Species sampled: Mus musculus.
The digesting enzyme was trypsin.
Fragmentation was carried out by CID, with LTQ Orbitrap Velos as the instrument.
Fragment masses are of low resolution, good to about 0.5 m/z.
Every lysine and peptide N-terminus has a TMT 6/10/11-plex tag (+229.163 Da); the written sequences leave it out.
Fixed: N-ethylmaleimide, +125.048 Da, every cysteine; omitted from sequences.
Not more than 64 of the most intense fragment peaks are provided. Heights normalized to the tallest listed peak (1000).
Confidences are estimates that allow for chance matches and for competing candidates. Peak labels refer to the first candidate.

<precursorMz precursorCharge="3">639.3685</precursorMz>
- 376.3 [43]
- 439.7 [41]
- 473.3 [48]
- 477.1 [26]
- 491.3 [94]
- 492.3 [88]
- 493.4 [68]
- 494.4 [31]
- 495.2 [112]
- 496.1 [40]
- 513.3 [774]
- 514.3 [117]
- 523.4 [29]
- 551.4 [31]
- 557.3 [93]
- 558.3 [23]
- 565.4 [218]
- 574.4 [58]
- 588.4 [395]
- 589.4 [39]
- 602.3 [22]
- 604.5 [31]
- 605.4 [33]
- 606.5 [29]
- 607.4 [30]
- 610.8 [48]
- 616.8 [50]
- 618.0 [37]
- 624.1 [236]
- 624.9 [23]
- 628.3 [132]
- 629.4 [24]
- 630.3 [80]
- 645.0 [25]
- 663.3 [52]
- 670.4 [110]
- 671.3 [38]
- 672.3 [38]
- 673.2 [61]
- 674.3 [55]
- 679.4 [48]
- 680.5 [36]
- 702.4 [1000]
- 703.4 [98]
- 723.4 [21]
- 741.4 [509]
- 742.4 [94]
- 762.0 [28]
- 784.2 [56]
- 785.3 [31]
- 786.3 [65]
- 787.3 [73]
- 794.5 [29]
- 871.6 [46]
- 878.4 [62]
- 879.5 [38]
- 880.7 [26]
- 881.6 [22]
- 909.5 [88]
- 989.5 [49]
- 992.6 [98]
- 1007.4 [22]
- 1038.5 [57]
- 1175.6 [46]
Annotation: [(513.3, "y4"), (628.3, "y5 +D"), (878.4, "y7 +HL"), (439.7, "y7²⁺"), (1007.4, "y8 +T(fo)"), (624.1, "y11²⁺ +APA"), (794.5, "y14²⁺ +VEI"), (557.3, "b3 +VVE"), (670.4, "b4 +I"), (909.5, "b7 +APA"), (1038.5, "b8 +T(fo)"), (645.0, "b10²⁺ +HL"), (702.4, "b11²⁺ +D"), (871.6, "b14²⁺ +PQL"), (495.2, "y4-H2O or y8-H2O²⁺"), (588.4, "y10²⁺ or b9²⁺"), (741.4, "y6 or b5"), (514.3, "y4 iso1"), (558.3, "b3 iso1"), (629.4, "y5 iso1"), (879.5, "y7 iso1")]
Shortlist:
* VVEIAPAT(fo)HLDPQLR	90%
Modified residues: formylation on T8
Precursor error: +5.6 ppm
Matched intensity: 64%
Cleavages seen: 8 of 14
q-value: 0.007
Observed mass: 1915.084 Da
Residues whose order the peaks leave open: V2-E3, A5-A7, H9-L10, P12-L14